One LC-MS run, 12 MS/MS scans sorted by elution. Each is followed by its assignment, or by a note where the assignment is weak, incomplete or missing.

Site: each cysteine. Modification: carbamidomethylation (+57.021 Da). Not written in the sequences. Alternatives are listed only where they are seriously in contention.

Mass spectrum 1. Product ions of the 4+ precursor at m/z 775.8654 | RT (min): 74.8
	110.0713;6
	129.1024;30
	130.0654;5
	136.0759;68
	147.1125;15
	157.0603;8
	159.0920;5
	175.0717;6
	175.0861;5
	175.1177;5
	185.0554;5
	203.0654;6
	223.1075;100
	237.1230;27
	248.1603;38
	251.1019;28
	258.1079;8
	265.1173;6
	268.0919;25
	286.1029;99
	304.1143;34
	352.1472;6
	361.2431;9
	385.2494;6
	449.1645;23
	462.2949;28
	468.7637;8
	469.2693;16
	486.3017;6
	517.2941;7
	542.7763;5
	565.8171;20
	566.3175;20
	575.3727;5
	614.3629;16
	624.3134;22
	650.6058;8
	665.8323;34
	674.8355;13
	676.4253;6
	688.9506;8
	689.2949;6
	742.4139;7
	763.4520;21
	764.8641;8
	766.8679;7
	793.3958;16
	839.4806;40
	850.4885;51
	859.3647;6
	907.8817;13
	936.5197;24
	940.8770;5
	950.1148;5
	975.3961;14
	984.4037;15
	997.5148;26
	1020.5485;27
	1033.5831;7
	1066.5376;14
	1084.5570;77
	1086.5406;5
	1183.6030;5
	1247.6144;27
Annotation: y1 +R 175.1177, y3 +PL 385.2494, y4 +T 486.3017, y5 +Q 614.3629, y6 +Q 742.4139, y7 +P 839.4806, y8 +P 936.5197, y8++ 468.7637, y9 +P 1033.5831, y9++ 517.2941, y10++ +P 565.8171, b2 +SY 251.1019, b15++ 940.8770, b16++ +S 984.4037, b17+++ +P 688.9506, y4-NH3 469.2693, b16-H2O++ 975.3961, a2 223.1075, immonium H 110.0713, immonium Y 136.0759, y10++ M+1 566.3175
Peptide call: SYSGIEYHLYHYDHDSPPPPQQTPLR with an M+3 precursor (prob. 90%)

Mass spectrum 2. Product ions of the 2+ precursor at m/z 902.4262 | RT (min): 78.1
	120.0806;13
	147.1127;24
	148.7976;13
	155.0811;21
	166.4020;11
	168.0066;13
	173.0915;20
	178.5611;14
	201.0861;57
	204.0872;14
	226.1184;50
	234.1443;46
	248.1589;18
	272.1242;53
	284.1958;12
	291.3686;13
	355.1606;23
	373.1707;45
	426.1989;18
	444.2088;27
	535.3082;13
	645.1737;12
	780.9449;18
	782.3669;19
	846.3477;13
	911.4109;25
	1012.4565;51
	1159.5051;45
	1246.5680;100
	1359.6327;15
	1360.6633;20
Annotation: y1 +K 147.1127, y2 +S 234.1443, y5 +STI 535.3082, y7 +CS 782.3669, y8 +E 911.4109, y9 +T 1012.4565, y11 +SF 1246.5680, y12 +L 1359.6327, b2 +AT 173.0915, b4 +AE 373.1707, b5 +A 444.2088, b2-H2O 155.0811, b3-H2O 226.1184, b4-H2O 355.1606, b5-H2O 426.1989, int. AE 201.0861, int. AEA 272.1242, immonium F 120.0806
Peptide call: ATAEALSFTECSSTISK with an M+1 precursor (prob. 99%)

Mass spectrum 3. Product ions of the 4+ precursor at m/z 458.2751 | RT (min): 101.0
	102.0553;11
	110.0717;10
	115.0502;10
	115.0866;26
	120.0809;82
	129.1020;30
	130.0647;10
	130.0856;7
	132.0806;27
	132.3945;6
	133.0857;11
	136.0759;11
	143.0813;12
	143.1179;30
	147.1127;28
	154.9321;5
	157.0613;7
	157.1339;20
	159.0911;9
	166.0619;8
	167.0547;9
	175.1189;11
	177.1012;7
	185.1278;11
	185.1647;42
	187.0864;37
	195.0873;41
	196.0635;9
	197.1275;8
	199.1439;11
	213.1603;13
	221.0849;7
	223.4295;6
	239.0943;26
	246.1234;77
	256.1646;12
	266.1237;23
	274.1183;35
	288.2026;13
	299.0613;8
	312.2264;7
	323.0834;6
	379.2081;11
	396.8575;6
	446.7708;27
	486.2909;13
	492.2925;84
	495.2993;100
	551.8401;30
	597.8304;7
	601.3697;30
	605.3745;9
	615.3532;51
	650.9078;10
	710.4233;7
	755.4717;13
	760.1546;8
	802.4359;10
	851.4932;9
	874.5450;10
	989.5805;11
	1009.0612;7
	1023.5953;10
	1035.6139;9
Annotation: y1 +K 147.1127, y4 +PLE 486.2909, y6 +LR 755.4717, y7++ +H 446.7708, y8 +P 989.5805, y8++ 495.2993, y9++ +L 551.8401, y10++ +V 601.3697, y11++ +V 650.9078, b2 +SW 274.1183, y1-H2O 129.1020, y1-NH3 130.0856, a2 246.1234, int. AAL 256.1646, int. LVV 312.2264, immonium E 102.0553, immonium H 110.0717, immonium W 159.0911
Peptide call: SWAALVVLPHLRPLEK with an M+1 precursor (prob. 99%)

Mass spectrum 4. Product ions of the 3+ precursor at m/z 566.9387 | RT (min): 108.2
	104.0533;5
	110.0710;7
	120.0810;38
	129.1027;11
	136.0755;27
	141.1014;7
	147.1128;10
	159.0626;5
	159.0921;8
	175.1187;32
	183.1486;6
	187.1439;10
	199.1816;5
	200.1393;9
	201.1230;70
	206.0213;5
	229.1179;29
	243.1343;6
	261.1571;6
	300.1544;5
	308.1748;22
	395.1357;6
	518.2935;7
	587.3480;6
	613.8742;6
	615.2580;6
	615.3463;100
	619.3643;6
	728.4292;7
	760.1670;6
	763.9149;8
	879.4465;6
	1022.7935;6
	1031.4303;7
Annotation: y1 +R 175.1187, y4 +LTE 518.2935, y5 +P 615.3463, y5++ 308.1748, y6 +L 728.4292, b2 +DL 229.1179, b3 +A 300.1544, a2 201.1230, int. AYC 395.1357, immonium M 104.0533, immonium Y 136.0755
Peptide call: DLAYCMSQLPLTER with an M+2 precursor (prob. 90%)

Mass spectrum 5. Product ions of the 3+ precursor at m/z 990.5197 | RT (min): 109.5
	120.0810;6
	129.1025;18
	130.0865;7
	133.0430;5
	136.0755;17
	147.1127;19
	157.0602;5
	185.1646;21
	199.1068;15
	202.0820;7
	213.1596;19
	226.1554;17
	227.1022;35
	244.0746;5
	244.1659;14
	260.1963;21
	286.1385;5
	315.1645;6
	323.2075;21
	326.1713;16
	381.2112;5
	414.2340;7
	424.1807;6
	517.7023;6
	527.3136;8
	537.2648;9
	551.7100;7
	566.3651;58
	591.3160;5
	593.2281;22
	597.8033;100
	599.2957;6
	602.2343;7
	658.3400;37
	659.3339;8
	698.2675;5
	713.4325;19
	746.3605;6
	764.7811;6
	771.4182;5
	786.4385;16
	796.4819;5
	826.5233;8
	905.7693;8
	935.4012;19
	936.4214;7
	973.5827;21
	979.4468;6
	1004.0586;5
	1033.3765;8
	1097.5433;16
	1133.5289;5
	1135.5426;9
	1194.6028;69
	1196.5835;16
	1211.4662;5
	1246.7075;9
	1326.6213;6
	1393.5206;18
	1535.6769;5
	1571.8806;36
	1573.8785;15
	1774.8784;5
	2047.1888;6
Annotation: y1 +K 147.1127, y2 +I 260.1963, y6 658.3400, y7 +I 771.4182, y10 +PND 1097.5433, y11 +P 1194.6028, y11++ 597.8033, b2 +IV 213.1596, b4 +SN 414.2340, b5 +L 527.3136, y1-H2O 129.1025, y1-NH3 130.0865, a2 185.1646, int. GVE 286.1385, int. SNL 315.1645, int. DIP 326.1713, int. PPND 424.1807, int. PPNDI 537.2648, immonium Y 136.0755
Peptide call: IVSNLLGVEQDKLYAMPPNDIPEGDIK with an M+1 precursor (prob. 90%)

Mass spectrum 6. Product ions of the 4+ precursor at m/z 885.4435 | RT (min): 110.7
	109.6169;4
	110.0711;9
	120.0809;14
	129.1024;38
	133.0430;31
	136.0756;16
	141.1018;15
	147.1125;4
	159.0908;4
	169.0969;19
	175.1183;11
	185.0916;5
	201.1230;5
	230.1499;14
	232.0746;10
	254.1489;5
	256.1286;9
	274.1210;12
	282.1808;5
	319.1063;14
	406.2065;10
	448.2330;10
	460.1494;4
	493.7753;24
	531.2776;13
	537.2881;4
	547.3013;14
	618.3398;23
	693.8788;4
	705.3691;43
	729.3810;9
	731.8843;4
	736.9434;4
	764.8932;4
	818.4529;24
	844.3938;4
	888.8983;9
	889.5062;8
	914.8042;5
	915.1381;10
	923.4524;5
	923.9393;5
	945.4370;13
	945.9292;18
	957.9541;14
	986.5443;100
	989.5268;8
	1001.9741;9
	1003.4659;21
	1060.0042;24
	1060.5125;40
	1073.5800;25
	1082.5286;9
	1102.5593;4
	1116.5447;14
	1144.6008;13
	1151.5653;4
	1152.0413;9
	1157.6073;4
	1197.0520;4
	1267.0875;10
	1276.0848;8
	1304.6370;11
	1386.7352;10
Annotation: y1 +R 175.1183, y3 +CL 448.2330, y4 +V 547.3013, y5 +A 618.3398, y6 +S 705.3691, y7 +L 818.4529, y9 +PA 986.5443, y9++ 493.7753, y10 +S 1073.5800, y10++ 537.2881, y11 +A 1144.6008, y12 +C 1304.6370, b2 +TK 230.1499, b13 1386.7352, b13++ 693.8788, b17++ 923.4524, b18++ +C 1003.4659, b19++ +L 1060.0042, b20++ +L 1116.5447, b23-NH3++ 1267.0875, int. PA-CO 141.1018, int. PA 169.0969, int. PS 185.0916, int. LS 201.1230, int. CA 232.0746, int. ASP 256.1286, int. CL 274.1210, int. PAL 282.1808, int. CAS 319.1063, int. PPPN 406.2065, int. PSCD 460.1494, immonium H 110.0711, immonium F 120.0809, immonium C(cam) 133.0430, b19++ M+1 1060.5125
Peptide call: TKPPPNPGFLSHLPSCDCLLCASPALSAVCLR with an M+3 precursor (prob. 99%)

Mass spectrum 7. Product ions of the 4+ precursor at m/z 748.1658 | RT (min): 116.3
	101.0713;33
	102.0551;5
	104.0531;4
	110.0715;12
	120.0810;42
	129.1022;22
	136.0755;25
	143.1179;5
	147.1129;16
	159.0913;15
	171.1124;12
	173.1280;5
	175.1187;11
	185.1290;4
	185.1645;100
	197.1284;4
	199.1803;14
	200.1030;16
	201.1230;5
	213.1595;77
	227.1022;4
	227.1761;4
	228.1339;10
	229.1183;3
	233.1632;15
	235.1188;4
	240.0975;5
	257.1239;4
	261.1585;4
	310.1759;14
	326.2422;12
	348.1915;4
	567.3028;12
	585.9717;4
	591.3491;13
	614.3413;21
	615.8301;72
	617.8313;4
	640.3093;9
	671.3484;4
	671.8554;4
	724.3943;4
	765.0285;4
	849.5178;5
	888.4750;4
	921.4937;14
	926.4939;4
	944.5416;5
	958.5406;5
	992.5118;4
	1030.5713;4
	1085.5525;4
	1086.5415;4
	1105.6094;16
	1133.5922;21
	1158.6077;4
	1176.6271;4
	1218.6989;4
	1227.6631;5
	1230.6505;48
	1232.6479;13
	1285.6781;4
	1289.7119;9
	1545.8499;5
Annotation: y1 +K 147.1129, y2 +Y 310.1759, y5 +PAI 591.3491, y10 1133.5922, y10++ 567.3028, y11 +P 1230.6505, y11++ 615.8301, b2 +VL 213.1595, b3 +L 326.2422, y1-H2O 129.1022, y12-NH3++ 671.3484, a2 185.1645, int. SL-CO 173.1280, int. AL 185.1290, int. LL-CO 199.1803, int. AQ 200.1030, int. SL 201.1230, int. PE 227.1022, int. LL 227.1761, int. LF-CO 233.1632, int. PH 235.1188, int. QQ 257.1239, int. LF 261.1585, int. LFS 348.1915, int. PPDAMK 640.3093, immonium Q 101.0713, immonium E 102.0551, immonium M 104.0531, immonium H 110.0715, immonium F 120.0810, immonium Y 136.0755, y12-NH3++ M+1 671.8554
Peptide call: VLLFSLPHPEALLAQQPPDAMKPAIYK with an M+2 precursor (prob. 85%)

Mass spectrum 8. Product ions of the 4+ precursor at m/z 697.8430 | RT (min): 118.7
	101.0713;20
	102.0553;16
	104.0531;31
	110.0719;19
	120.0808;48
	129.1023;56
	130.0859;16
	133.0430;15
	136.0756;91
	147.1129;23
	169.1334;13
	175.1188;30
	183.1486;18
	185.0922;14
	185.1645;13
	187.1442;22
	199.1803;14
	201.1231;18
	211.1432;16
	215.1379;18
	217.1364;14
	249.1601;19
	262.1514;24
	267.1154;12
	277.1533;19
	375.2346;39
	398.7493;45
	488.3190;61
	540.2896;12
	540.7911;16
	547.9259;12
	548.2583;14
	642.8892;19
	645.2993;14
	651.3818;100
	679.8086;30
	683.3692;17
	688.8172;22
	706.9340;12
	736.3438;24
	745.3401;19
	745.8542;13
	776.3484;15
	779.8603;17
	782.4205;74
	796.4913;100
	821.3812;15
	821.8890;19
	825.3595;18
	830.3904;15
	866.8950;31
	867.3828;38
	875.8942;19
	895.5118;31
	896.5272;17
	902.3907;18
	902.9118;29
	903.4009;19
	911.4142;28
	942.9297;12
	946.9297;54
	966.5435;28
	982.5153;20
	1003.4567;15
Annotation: y1 +R 175.1188, y2 +S 262.1514, y3 +L 375.2346, y4 +I 488.3190, y5 +Y 651.3818, y6 +M 782.4205, y7 +L 895.5118, y8 +A 966.5435, b2 +TL 215.1379, b11++ 645.2993, b12++ +S 688.8172, b14++ +LC 825.3595, b15++ +T 875.8942, b16++ +A 911.4142, b17++ +A 946.9297, b12-H2O++ 679.8086, b13-H2O++ 736.3438, b15-H2O++ 866.8950, b15-NH3++ 867.3828, b16-NH3++ 902.9118, a2 187.1442, int. LS 201.1231, int. YI-CO 249.1601, int. YI 277.1533, immonium Q 101.0713, immonium M 104.0531, immonium H 110.0719, immonium C(cam) 133.0430, immonium Y 136.0756
Peptide call: TLDDSQHHQNLSLCTAALMYILSR with an M+1 precursor (prob. 99%)

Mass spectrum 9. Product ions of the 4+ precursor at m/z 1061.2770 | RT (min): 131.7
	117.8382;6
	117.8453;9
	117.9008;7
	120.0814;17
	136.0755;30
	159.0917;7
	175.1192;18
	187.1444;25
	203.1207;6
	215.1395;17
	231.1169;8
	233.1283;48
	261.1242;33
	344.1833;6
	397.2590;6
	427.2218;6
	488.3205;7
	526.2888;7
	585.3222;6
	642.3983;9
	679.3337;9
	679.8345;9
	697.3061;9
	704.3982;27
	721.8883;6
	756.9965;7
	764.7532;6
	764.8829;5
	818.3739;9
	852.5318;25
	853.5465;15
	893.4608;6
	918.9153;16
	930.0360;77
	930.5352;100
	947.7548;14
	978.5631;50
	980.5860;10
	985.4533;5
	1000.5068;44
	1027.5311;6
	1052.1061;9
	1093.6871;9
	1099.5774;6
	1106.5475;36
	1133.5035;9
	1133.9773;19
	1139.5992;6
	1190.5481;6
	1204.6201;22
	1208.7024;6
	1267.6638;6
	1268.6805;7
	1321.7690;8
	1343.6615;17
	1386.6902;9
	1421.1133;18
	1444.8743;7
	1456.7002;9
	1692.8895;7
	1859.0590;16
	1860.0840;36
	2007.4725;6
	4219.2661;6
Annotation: y3 +HIK 397.2590, y8 1000.5068, y9 +V 1099.5774, y11 +DE 1343.6615, y15++ 893.4608, y19++ 1106.5475, y21++ +PV 1204.6201, b2 +TL 215.1395, b3 +E 344.1833, b5 +QL 585.3222, b12++ 679.3337, a2 187.1444, int. PLSE 427.2218, int. PLSEV 526.2888, immonium F 120.0814, immonium Y 136.0755, b12++ M+1 679.8345
Peptide call: TLEQLQEKDTGNIFSEPVPLSEVTELDEVPDYLDHIK with an M+1 precursor (prob. 70%); else TLEQLQEKDTGN[Deamidated]IFSEPVPLSEVTELDEVPDYLDHIK (prob. 15%)

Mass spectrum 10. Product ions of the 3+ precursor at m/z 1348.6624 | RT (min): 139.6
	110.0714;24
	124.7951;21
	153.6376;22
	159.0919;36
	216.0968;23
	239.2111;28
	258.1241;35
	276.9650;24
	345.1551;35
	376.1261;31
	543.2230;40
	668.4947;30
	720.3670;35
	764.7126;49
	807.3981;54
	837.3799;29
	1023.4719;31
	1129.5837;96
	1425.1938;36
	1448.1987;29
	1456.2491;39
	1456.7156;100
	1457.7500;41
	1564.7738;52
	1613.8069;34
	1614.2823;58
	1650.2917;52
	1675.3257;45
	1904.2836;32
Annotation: y7 720.3670, y8 +S 807.3981, y10 +TD 1023.4719, y15 1564.7738, y27++ 1456.2491, y30++ +TDV 1613.8069, b2 +WA 258.1241, b3 +S 345.1551, int. SGA 216.0968, int. SQC 376.1261, immonium H 110.0714, immonium W 159.0919
Peptide call: WASQCLATDVPVDTLESNLQHLSVLELTDSGALM[Oxidation]ANK with an M+1 precursor (prob. 55%)

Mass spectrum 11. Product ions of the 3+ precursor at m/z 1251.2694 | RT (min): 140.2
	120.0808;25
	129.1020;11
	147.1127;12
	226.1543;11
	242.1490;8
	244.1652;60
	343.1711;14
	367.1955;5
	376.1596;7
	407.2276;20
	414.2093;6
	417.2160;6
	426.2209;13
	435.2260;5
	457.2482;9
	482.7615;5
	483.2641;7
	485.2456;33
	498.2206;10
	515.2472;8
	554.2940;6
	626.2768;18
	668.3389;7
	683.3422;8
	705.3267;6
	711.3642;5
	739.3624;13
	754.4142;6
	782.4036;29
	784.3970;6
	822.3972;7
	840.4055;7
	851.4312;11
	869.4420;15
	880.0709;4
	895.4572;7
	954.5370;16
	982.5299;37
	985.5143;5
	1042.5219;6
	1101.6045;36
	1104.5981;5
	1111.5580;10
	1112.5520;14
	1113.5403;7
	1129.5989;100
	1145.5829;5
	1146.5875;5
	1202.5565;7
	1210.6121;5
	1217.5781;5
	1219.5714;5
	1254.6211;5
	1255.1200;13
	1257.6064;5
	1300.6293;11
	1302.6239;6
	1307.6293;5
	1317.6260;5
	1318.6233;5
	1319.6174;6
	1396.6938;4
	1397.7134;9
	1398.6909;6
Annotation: y1 +K 147.1127, y10 1111.5580, y11 +V 1210.6121, b3 +ADR 343.1711, b4 +A 414.2093, b8 754.4142, b16++ 840.4055, b26++ 1319.6174, y1-H2O 129.1020, immonium F 120.0808, y10 M+1 1112.5520
Peptide call: ADRAGVLAGHDNRVSCLGVTDDGMAVATGSWDSFLK with an M+3 precursor (prob. 60%)

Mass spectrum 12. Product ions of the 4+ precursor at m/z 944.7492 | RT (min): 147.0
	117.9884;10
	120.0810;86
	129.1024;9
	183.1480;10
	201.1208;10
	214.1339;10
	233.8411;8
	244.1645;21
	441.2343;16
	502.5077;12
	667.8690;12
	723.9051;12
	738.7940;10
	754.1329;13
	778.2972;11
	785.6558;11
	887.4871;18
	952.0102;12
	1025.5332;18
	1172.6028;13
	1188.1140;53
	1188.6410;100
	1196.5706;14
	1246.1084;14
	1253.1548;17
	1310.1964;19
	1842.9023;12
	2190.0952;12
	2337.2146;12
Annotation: y13++ 723.9051, y16++ +DVL 887.4871, y17++ +E 952.0102, y18++ +F 1025.5332, y21++ +PLD 1188.1140, immonium F 120.0810
Peptide call: SSSSLGVPLTEVIEPLDFEDVLLSRPPEVEPGPLR with an M+2 precursor (prob. 60%)

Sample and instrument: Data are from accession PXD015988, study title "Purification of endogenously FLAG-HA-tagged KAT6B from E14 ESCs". The sample derives from Mus musculus. The sample: strain: E14 embryonic stem cells; material: nuclear extract; genotype: endogenous N-terminal FLAG-HA-tagged Kat6b; treatment: FLAG affinity purification, bait KAT6B; extract: anti-FLAG pull-down eluate, in-gel trypsin digest. Proteolysis was carried out with trypsin. MS2 spectra: HCD, acquired on Orbitrap Fusion Lumos.